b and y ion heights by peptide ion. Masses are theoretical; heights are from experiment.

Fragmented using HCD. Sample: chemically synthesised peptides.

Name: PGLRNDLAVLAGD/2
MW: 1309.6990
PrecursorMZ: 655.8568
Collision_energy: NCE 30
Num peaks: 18
134.045 8 y1
191.066 14 y2
262.103 17 y3
327.172 3 b6(2+)
375.187 15 y4
383.714 5 b7(2+)
419.233 58 b8(2+)
468.767 100 b9(2+)
474.256 3 y5
525.309 37 b10(2+)
560.827 9 b11(2+)
589.338 2 b12(2+)
653.337 5 b6
766.421 6 b7
837.458 41 b8
936.526 69 b9
1049.610 20 b10
1120.647 4 b11

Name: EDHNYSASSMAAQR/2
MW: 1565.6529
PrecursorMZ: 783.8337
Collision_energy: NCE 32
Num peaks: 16
175.119 13 y1
374.215 7 y3
382.136 45 b3
445.252 9 y4
496.179 39 b4
576.292 9 y5
659.242 16 b5
661.799 45 y12(2+)
663.324 20 y6
746.274 5 b6
750.356 36 y7
821.393 47 y8
904.343 5 b8
908.425 100 y9
1071.489 93 y10
1185.532 81 y11

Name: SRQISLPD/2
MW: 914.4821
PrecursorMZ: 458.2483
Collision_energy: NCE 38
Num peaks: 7
231.098 100 y2
244.140 8 b2
286.661 1 b5(2+)
372.199 8 b3
485.283 6 b4
572.315 36 b5
685.399 20 b6

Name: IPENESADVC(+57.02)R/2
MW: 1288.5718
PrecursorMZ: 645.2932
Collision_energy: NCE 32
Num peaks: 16
175.119 3 y1
211.144 6 b2
335.150 4 y2
340.187 3 b3
434.218 12 y3
454.230 2 b4
549.245 7 y4
583.272 2 b5
588.751 100 y10(2+)
620.282 8 y5
707.314 22 y6
836.357 10 y7
856.368 2 b8
950.400 30 y8
1079.442 24 y9
1176.495 10 y10

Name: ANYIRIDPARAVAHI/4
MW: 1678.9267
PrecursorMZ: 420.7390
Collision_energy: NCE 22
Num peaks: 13
132.102 11 y1
186.087 13 b2
278.836 2 y8(3+)
340.198 2 y3
349.151 2 b3
406.907 20 y11(3+)
417.751 61 y8(2+)
444.602 25 y12(3+)
475.264 4 y9(2+)
498.956 100 y13(3+)
536.970 62 y14(3+)
670.875 3 b12(2+)
706.394 2 b13(2+)

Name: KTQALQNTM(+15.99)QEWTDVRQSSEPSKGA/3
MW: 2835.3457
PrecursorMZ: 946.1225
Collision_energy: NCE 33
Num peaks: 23
230.150 8 b2
275.171 65 y3
358.208 13 b3
362.203 12 y4
429.246 15 b4
459.256 100 y5
542.330 31 b5
573.299 23 y11(2+)
588.299 12 y6
645.311 8 b11(2+)
670.388 15 b6
675.331 10 y7
774.376 13 y14(2+)
885.479 10 b8
1026.968 8 y18(2+)
1032.514 8 b9
1046.522 10 y10
1081.518 10 b18(2+)
1083.990 17 y19(2+)
1145.591 15 y11
1189.556 27 b20(2+)
1281.598 10 b22(2+)
1361.666 15 y13